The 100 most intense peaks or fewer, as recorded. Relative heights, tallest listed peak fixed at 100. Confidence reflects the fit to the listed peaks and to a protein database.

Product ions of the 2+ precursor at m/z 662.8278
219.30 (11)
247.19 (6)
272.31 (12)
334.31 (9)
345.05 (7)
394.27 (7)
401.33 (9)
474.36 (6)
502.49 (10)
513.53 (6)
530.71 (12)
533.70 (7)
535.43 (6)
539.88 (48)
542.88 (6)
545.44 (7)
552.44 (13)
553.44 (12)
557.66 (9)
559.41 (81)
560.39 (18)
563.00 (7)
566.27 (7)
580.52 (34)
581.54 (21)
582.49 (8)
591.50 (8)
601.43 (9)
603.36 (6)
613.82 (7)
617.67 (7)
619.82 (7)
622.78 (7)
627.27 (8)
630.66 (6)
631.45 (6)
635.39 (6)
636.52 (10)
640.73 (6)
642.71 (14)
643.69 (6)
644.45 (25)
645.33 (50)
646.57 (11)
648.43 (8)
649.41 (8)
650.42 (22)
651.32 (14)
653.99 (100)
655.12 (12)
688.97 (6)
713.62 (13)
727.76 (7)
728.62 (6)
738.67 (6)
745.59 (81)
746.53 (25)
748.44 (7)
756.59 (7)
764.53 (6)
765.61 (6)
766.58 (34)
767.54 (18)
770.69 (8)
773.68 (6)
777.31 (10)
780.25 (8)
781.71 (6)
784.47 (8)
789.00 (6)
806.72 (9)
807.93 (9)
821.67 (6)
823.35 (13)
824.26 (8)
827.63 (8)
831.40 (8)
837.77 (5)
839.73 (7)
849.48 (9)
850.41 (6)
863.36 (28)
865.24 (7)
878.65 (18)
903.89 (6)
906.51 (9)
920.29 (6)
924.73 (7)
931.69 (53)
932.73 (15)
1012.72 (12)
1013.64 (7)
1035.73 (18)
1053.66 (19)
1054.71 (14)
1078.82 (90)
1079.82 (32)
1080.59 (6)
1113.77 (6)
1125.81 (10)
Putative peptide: FVFWWGTEPR (very high)
Elemental formula: C67H85N15O14; Intensity explained: 51%; Backbone bonds with an ion: 7 of 9; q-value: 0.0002
Assignments:
  653.99 prec-H2O++
  1078.82 y8
  745.59 y6
  559.41 y5
  931.69 y7
  539.88 y8++
  766.58 b5
  580.52 b4
  1079.82 y8 iso1
  746.53 y6 iso1
  1053.66 b8
  767.54 b5 iso1
  560.39 y5 iso1
  1035.73 b8-H2O
  932.73 y7 iso1
  1054.71 b8 iso1
  552.44 a4
  272.31 y2
  219.30 a2
  502.49 y4
  401.33 y3
  924.73 b7

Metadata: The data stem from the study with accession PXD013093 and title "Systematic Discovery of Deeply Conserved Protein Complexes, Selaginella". The sample comes from Selaginella moellendorffii. The sample: run type: fraction series; material: green tissue; extract: native protein extract, size exclusion chromatography; fraction: SEC fraction 06. Peptides were generated by digestion with trypsin. Tandem mass spectra were obtained on Orbitrap Fusion Lumos. Fragment tolerance: 0.5 m/z.